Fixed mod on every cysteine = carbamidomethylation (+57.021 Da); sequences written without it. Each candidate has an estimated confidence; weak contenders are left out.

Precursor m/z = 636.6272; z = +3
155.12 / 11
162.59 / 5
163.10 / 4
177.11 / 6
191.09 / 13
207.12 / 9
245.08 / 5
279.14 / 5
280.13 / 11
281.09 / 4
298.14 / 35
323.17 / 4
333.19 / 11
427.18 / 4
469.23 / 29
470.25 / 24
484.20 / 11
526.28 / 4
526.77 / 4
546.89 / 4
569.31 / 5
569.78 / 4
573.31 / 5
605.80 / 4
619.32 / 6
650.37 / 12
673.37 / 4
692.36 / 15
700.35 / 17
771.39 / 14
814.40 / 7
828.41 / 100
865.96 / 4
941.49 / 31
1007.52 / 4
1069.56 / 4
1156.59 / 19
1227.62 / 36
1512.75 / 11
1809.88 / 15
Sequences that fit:
1. S(+79.97)LDEGVASQLGAMVHGTR - near certain
Modified residues: phosphorylation on S1; Molecular formula: C75H127N24O30PS; Precursor error: -0.6 ppm; Neutral mass: 1906.860 Da; Stretches of unproven order: S1-L2, G5-V6, G16-R18
Identified fragments: int DE at 245.08 | b2 at 281.09 | b3-H3PO4 at 298.14 | y3 at 333.19 | b4-H3PO4 at 427.18 | y4 at 470.25 | b5-H3PO4 at 484.20 | y10-H2O²⁺ at 526.28 | y10-NH3²⁺ at 526.77 | y5 at 569.31 | y12-NH3²⁺ at 605.80 | y14²⁺ at 692.36 | y6 at 700.35 | y7 at 771.39 | y16²⁺ at 814.40 | y8 at 828.41 | y9 at 941.49 | y10 at 1069.56 | y11 at 1156.59 | y12 at 1227.62 | y15 at 1512.75

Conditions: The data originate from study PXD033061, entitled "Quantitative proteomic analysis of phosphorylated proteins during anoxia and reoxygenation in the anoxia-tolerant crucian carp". This one is from Carassius carassius. The sample: material: brain; extract: phosphopeptides (TiO2 enrichment). Peptides were produced with trypsin as the protease. Recorded on Q Exactive.